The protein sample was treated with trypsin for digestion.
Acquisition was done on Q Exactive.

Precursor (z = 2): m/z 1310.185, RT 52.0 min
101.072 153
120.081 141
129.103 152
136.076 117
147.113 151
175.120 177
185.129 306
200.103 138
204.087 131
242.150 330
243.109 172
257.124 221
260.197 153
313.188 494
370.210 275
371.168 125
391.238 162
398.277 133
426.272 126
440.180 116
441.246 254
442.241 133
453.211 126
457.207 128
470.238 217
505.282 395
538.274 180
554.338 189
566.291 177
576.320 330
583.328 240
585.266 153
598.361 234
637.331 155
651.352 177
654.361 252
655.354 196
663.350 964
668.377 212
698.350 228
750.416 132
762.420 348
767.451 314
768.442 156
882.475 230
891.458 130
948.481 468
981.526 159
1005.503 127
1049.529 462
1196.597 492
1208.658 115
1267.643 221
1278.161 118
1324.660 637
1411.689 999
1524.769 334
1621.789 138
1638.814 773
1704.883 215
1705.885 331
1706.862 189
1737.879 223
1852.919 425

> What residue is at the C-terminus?
Lysine [K].

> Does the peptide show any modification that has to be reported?
No, none.

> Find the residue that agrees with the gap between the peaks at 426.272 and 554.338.
The residue mass of glutamine (Q) is 128.059, which matches the gap of 128.066.

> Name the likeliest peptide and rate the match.
1) IALGAQNVDVNLSGAFTGEVSANMLK (0.99)

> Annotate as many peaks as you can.
- immonium Q, 101.072
- immonium F, 120.081
- y(1)-H2O+, 129.103
- y(1)+, 147.113
- b(2)+, 185.129
- int(AQ), 200.103
- int(ALG), 242.150
- int(QN), 243.109
- int(GAQ), 257.124
- y(2)+, 260.197
- int(ALGA), 313.188
- int(LGAQ), 370.210
- int(GAQN), 371.168
- y(3)+, 391.238
- a(5)+, 398.277
- b(5)+, 426.272
- int(QNVD), 457.207
- y(4)+, 505.282
- b(6)+, 554.338
- y(5)+, 576.320
- b(7)-NH3+, 651.352
- y(6)+, 663.350
- b(7)+, 668.377
- b(8)-NH3+, 750.416
- y(7)+, 762.420
- b(8)+, 767.451
- b(9)+, 882.475
- y(8)+, 891.458
- y(9)+, 948.481
- b(10)+, 981.526
- y(10)+, 1049.529
- y(11)+, 1196.597
- b(12)+, 1208.658
- y(12)+, 1267.643
- y(13)+, 1324.660
- y(14)+, 1411.689
- y(15)+, 1524.769
- y(16)-NH3+, 1621.789
- y(16)+, 1638.814
- y(17)+, 1737.879
- y(18)+, 1852.919